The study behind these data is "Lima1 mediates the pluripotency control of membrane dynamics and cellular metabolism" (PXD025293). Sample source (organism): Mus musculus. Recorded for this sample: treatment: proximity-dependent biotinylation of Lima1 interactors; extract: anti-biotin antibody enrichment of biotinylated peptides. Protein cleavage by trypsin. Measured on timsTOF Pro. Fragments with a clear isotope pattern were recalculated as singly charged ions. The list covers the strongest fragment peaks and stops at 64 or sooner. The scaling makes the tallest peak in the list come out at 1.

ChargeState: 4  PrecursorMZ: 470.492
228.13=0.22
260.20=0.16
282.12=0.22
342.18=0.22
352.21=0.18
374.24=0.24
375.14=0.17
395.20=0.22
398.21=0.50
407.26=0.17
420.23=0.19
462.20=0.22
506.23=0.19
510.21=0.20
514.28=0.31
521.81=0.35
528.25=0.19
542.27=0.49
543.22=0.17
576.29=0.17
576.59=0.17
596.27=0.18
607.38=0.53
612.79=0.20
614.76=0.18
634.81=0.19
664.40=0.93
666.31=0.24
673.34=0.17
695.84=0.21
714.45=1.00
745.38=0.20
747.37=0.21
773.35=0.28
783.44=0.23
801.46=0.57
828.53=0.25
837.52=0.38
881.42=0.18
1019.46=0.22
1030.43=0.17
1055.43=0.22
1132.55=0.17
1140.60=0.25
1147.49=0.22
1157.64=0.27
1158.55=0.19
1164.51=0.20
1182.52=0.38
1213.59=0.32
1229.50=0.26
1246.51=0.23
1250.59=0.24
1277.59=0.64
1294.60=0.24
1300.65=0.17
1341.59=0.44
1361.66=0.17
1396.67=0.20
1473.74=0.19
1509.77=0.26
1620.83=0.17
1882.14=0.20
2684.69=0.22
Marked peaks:
mz,ion
260.20,y(2)
282.12,int HGS
374.24,int LFL
395.20,int HGSL
407.26,y(3)
462.20,int KGEM(ox)
521.81,y(9)++
607.38,y(5)
664.40,y(6)
773.35,b(7)-CH4SO
783.44,y(7)-H2O
801.46,y(7)
1140.60,y(10)-NH3
1157.64,y(10)
1341.59,b(12)-H2O
What it could be: {"LKGEM(ox)M(ox)DLQHGSLFLK": "highly likely, 90%"}
Mods: oxidation on M5 and oxidation on M6
Chemical formula: C82H135N21O25S2
Theoretical neutral mass: 1877.9379 Da
Share of listed intensity explained: 29%
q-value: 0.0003
Species: Mus musculus